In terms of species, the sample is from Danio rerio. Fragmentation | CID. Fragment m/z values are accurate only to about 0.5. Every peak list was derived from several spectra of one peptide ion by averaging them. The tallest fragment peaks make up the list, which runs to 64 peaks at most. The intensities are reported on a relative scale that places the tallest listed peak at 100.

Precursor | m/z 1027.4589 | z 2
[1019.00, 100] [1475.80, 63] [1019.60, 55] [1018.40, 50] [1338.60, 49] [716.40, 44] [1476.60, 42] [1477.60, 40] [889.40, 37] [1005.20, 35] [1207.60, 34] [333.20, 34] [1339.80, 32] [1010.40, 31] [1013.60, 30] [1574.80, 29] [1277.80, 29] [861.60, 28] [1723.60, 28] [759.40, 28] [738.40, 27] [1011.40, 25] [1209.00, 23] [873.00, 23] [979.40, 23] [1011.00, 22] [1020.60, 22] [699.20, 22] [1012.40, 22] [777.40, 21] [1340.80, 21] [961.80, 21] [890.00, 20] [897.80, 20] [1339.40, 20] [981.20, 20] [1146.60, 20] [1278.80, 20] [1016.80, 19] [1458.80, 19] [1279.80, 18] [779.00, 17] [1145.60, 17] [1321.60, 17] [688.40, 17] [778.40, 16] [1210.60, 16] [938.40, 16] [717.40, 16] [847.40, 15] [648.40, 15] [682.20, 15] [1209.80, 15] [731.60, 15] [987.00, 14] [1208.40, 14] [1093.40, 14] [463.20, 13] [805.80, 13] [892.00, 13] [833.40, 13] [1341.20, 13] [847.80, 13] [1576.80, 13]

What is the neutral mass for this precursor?
Taking the proton mass 1.00728 off the m/z and then multiplying by 2 gives 2052.903 Da.

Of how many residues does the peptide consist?
The peptide is 18 residues long.

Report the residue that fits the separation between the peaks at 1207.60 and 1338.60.
A residue mass of 131.04, that of methionine (M), matches the observed gap of 131.00.

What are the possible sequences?
1) NFAFVHMNNSDEAMDAIK [confident, 99%]

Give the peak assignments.
333.20 b3+; 463.20 b4-NH3+; 648.40 y6+; 688.40 a6+; 699.20 b6-NH3+; 716.40 b6+; 717.40 b6+ M+1; 738.40 y13++; 759.40 y7-H2O+; 777.40 y7+; 847.40 b7+; 861.60 y15++; 979.40 y9+; 1018.40 prec-H2O++; 1093.40 y10+; 1145.60 b10-NH3+; 1207.60 y11+; 1208.40 y11+ M+1; 1277.80 b11+; 1278.80 b11+ M+1; 1321.60 y12-NH3+; 1338.60 y12+; 1339.40 y12+ M+1; 1475.80 y13+; 1574.80 y14+; 1723.60 b15+

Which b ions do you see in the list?
b3, b6, b7, b11 and b15.

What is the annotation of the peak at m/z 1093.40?
That peak, m/z 1093.40, is y10+: the last 10 residues (NSDEAMDAIK), charge 1+.

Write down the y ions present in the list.
y6, y7, y9, y10, y11, y12, y13, y14 and y15.